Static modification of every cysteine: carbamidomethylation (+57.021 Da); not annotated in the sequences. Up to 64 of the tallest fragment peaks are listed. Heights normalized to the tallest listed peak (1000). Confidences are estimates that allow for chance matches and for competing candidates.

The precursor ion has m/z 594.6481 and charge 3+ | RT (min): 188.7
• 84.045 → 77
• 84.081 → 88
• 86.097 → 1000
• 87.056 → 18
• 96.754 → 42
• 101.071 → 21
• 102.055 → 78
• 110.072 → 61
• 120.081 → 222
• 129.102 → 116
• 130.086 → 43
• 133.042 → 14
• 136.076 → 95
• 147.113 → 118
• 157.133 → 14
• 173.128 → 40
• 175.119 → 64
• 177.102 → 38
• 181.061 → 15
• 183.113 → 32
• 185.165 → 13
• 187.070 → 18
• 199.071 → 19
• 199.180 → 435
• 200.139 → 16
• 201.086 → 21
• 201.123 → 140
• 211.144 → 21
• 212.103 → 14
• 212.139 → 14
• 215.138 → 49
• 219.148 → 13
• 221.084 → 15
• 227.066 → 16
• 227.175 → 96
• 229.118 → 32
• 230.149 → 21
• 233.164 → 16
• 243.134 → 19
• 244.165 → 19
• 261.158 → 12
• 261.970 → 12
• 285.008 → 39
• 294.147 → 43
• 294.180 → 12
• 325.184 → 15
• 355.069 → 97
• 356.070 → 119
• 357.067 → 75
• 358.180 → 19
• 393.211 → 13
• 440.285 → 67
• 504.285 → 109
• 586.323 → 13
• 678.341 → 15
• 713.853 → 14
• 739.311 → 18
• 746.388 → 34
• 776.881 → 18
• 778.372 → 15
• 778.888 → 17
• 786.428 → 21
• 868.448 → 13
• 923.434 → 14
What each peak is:
E-H2O immonium	84.045
K-NH3 immonium	84.081
L/I immonium	86.097
Q immonium	101.071
E immonium	102.055
H immonium	110.072
y1-H2O	129.102
y1-NH3	130.086
C(cam) immonium	133.042
y1	147.113
a2	199.180
int(EA)	201.086
int(IP)	211.144
int(IE-CO)	215.138
b2	227.175
y2-CH4SO	230.149
int(IE)	243.134
y2	294.147
int(PLM[Oxidation])	358.180
y4-CH4SO	440.285
y4	504.285
y11^2	678.341
y12^2	713.853
y13^2	778.372
Candidate sequences:
* LIEALCAEHQIPLM[Oxidation]K: fairly high, 90%
Mods: oxidation on M14; Elemental formula: C78H132N20O23S2; Calculated mass: 1780.9216 Da; Error: +0.5 ppm; Share of listed intensity explained: 64%; Bonds covered: 6 of 14; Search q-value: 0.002; Source protein: 40S ribosomal protein S12 (TRIADDRAFT_36212, B3S0X8); Observed mass: 1780.922 Da; Order taken from the database: L5-I11, P12-L13

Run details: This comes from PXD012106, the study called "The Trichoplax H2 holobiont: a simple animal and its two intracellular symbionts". Species of origin: Trichoplax sp. H2. Conditions of this sample: material: whole animals. Proteins were cut into peptides with trypsin. Run on Q Exactive, fragmented with HCD.